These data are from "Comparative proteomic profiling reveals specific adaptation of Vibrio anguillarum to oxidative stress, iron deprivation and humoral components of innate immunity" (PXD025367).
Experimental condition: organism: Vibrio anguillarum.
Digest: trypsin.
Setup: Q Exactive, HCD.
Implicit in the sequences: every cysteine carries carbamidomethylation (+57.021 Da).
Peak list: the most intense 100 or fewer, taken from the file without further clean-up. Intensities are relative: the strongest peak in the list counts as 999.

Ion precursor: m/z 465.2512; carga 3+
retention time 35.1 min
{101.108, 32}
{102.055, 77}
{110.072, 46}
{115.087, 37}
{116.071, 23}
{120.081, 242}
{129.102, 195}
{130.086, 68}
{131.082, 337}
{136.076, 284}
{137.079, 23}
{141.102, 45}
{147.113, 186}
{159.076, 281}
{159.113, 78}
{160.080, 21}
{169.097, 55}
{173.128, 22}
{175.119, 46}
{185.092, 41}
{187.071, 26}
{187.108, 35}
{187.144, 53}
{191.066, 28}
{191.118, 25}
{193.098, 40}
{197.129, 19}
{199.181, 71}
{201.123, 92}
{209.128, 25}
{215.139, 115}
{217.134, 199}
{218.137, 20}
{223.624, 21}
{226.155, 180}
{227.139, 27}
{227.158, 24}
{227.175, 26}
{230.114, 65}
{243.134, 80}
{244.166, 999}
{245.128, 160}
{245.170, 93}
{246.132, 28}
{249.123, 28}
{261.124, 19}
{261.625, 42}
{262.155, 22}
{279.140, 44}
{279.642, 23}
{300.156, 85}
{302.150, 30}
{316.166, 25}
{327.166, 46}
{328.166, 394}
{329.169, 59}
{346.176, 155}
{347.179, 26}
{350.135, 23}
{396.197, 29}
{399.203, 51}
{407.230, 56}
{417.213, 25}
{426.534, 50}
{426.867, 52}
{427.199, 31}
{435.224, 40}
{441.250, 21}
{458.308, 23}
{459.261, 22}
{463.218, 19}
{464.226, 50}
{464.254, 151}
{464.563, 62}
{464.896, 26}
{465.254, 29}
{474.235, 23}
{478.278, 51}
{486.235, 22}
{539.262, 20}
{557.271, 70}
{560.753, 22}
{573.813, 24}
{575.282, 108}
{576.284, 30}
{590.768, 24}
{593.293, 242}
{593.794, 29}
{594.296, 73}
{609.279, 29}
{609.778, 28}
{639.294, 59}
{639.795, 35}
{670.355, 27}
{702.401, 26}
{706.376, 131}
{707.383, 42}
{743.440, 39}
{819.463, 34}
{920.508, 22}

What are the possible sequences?
SAAPFTLIEGYPK (high)

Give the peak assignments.
101.108 (K immonium), 102.055 (E immonium), 120.081 (F immonium), 129.102 (y1-H2O), 130.086 (y1-NH3), 131.082 (a2), 136.076 (Y immonium), 137.079 (Y immonium M+1), 141.102 (internal AP-CO), 147.113 (y1), 159.076 (b2), 160.080 (b2 M+1), 169.097 (internal AP), 187.071 (internal EG), 187.144 (internal TL-CO), 197.129 (internal TL-H2O), 199.181 (internal LI-CO), 215.139 (internal TL), 217.134 (internal PF-CO), 218.137 (internal PF-CO M+1), 226.155 (y2-H2O), 227.139 (y2-NH3), 227.158 (y2-H2O M+1), 227.175 (internal LI), 230.114 (b3), 243.134 (internal IE), 244.166 (y2), 245.128 (internal PF), 245.170 (y2 M+1), 246.132 (internal PF M+1), 249.123 (internal FT), 261.124 (internal YP), 300.156 (internal IEG), 316.166 (internal APF), 327.166 (b4), 328.166 (internal PFT-H2O), 329.169 (internal PFT-H2O M+1), 346.176 (internal PFT), 347.179 (internal PFT M+1), 350.135 (internal EGY), 407.230 (y3), 417.213 (internal APFT), 459.261 (internal PFTL), 463.218 (internal IEGY), 465.254 (p 3+), 474.235 (b5), 557.271 (b6-H2O), 573.813 (y10-H2O 2+), 575.282 (b6), 576.284 (b6 M+1), 593.293 (y5), 594.296 (y5 M+1), 670.355 (b7-H2O), 706.376 (y6), 707.383 (y6 M+1), 819.463 (y7), 920.508 (y8)

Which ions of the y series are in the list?
y1, y2, y3, y5, y6, y7 and y8.

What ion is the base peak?
m/z 244.166 corresponds to y2, i.e. the last 2 residues (PK), charge 1+.